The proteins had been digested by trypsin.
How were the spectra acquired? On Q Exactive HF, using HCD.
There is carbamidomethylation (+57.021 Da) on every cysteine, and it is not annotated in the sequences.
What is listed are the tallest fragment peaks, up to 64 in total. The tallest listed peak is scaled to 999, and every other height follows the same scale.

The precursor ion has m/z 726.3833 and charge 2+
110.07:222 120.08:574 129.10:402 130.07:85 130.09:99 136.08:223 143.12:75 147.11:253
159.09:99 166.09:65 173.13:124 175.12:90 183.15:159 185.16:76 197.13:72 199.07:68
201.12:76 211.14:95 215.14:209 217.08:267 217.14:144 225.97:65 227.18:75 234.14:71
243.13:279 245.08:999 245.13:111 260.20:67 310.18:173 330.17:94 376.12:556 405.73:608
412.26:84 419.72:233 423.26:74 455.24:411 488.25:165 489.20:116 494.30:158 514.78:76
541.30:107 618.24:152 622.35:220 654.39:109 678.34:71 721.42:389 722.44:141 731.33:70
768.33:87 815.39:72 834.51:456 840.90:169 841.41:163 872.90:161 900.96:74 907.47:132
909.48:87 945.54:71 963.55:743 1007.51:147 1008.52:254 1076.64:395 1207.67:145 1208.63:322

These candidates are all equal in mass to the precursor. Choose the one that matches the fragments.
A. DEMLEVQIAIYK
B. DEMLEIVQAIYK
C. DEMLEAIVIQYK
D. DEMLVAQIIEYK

Result: B, DEMLEIVQAIYK. Matched b and y ion counts: 12 for A, 15 for B, 10 for C and 8 for D.

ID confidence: 0.90
Assignments: b2 245.08; y8 963.55; b3 376.12; y7 834.51; y1-H2O 129.10; y9 1076.64; y6 721.42; internal LE 243.13; a2 217.08; y1 147.11; imm Y 136.08; y5 622.35; internal LE-CO 215.14; y2 310.18; y4 494.30; b5 618.24; y10 1207.67; internal ML-CO 217.14; b4 489.20; internal ML 245.13; y1-NH3 130.09; internal IVQA 412.26; y3 423.26; y8-H2O 945.54; b6 731.33